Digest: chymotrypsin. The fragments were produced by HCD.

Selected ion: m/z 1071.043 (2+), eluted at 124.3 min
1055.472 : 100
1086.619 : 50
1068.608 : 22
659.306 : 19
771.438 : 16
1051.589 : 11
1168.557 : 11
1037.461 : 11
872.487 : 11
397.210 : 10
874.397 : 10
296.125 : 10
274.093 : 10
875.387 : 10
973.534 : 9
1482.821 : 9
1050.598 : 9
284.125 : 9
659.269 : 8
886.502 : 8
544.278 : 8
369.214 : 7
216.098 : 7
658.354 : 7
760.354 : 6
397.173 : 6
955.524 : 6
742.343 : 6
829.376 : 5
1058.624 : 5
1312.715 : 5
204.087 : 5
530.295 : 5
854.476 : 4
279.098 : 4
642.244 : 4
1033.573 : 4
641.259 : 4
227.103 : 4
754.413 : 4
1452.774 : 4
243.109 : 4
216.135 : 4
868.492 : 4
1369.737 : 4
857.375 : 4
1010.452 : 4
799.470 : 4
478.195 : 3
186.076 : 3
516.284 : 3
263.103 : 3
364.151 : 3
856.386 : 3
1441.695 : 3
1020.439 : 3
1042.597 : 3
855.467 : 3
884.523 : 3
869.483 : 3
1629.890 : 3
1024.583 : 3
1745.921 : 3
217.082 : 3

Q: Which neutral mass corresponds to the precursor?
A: 2140.071 Da, which is the difference m/z − 1.00728 multiplied by 2.

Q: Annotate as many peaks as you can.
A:
296.125: y2 +NY
397.173: y3 +T
659.269: y5 +FD
829.376: y7 +GI
1055.472: y9 +PE
1168.557: y10 +L
530.295: b5
658.354: b6 +Q
771.438: b7 +L
872.487: b8 +T
973.534: b9 +T
1086.619: b10 +L
1312.715: b12 +PE
1369.737: b13 +G
1482.821: b14 +I
1629.890: b15 +F
279.098: y2-NH3
641.259: y5-H2O
642.244: y5-NH3
1037.461: y9-H2O
754.413: b7-NH3
854.476: b8-H2O
855.467: b8-NH3
955.524: b9-H2O
1068.608: b10-H2O
1058.624: a10
216.098: internal TN
216.135: internal SK
217.082: internal DT
227.103: internal PE
243.109: internal NQ
263.103: internal FD
284.125: internal PEG
364.151: internal FDT
397.210: internal LPEG
478.195: internal FDTN
544.278: internal PEGIF
659.306: internal PEGIFD

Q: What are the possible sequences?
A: SLSKNQLTTLPEGIFDTNY
Chance of being right: 99%
Runners-up: none in contention

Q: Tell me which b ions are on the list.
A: b5, b6, b7, b8, b9, b10, b12, b13, b14 and b15.

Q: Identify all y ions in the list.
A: y2, y3, y5, y7, y9 and y10.

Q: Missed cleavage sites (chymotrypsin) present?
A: After L2, L7 and F15; 3 in total.